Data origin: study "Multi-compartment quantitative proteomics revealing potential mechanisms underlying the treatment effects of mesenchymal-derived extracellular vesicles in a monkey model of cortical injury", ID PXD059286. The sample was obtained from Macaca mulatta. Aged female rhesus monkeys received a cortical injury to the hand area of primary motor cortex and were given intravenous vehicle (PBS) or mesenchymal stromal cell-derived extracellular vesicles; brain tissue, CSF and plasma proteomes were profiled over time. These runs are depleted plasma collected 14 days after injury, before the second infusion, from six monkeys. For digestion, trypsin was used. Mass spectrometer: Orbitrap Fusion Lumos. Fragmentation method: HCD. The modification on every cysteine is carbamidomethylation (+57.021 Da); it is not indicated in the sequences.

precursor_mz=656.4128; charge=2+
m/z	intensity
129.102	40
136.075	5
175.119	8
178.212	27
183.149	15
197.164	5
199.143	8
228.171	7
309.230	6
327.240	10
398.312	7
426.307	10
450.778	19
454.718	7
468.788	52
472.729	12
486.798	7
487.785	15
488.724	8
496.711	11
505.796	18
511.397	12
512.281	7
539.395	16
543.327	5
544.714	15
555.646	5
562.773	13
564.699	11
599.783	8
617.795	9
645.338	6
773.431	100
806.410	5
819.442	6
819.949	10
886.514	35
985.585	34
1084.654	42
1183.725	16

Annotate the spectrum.
* 773.431 = y6
* 886.514 = y7
* 985.585 = y8
* 1084.654 = y9
* 1183.725 = y10
* 228.171 = b2
* 327.240 = b3
* 426.307 = b4
* 539.395 = b5
* 129.102 = y1-H2O
* 512.281 = y4-NH3
* 309.230 = b3-H2O
* 398.312 = a4
* 511.397 = a5
* 199.143 = internal VV

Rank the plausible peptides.
1. KVVVLPFPREK [99%]

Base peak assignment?
m/z 773.431, ion y6, the last 6 residues (PFPREK), charge 1+.

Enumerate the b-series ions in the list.
b2, b3, b4 and b5.